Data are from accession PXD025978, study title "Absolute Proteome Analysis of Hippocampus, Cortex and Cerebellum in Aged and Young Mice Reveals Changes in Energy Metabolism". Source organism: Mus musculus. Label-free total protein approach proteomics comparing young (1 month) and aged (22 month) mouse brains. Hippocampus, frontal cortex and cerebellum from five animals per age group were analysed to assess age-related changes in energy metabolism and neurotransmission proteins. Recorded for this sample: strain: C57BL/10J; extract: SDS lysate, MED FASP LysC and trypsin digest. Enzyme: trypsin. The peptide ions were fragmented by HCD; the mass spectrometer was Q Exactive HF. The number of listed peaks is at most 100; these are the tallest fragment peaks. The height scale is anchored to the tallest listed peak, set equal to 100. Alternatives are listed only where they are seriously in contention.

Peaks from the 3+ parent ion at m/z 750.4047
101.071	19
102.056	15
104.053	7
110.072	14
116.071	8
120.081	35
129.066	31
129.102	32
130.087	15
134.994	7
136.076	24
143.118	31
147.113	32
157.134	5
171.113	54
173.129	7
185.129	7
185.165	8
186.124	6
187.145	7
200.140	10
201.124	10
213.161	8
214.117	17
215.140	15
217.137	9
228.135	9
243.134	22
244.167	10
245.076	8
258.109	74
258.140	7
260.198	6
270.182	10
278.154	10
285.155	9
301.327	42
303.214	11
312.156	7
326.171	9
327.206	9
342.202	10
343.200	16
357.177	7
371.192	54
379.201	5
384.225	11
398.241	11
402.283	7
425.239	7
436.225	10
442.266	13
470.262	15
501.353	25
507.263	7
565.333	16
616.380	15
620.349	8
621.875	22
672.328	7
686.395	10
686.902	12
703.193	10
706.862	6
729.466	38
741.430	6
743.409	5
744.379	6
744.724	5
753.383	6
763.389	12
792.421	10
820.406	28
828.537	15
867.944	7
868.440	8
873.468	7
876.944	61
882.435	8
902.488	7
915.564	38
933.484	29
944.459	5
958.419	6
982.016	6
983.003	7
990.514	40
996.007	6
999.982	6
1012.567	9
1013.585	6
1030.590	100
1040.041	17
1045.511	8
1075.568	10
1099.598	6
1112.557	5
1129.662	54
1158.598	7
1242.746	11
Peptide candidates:
1. VAVNILNNGRFGMAATLAGTMK (0.99)
Mods: none; Chemical formula: C97H165N29O28S2; Calculated mass: 2248.1820 Da; Matched intensity: 34%; Cleavages seen: 14 of 21; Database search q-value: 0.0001; From protein: Very long-chain specific acyl-CoA dehydrogenase, mitochondrial (Acadvl, P50544); Position in protein: 333-354; Organism: Mus musculus; Neutral mass: 2248.192 Da; Stretches of unproven order: N8-A14, A15-T16
Peak annotations: 147.113 is y1 | 278.154 is y2 | 379.201 is y3 | 436.225 is y4 | 507.263 is y5 | 620.349 is y6 | 792.421 is y8 | 763.389 is y15++ | 820.406 is y16++ | 876.944 is y17++ | 933.484 is y18++ | 990.514 is y19++ | 1040.041 is y20++ | 1075.568 is y21++ | 171.113 is b2 | 270.182 is b3 | 384.225 is b4 | 129.102 is y1-H2O | 130.087 is y1-NH3 | 867.944 is y17-H2O++ | 868.440 is y17-NH3++ | 982.016 is y19-NH3++ | 143.118 is a2 | 744.724 is precursor-NH3+++ | 285.155 is internal AVN | 327.206 is internal VNI | 343.200 is internal TLAG | 398.241 is internal AVNI | 104.053 is imm M | 120.081 is imm F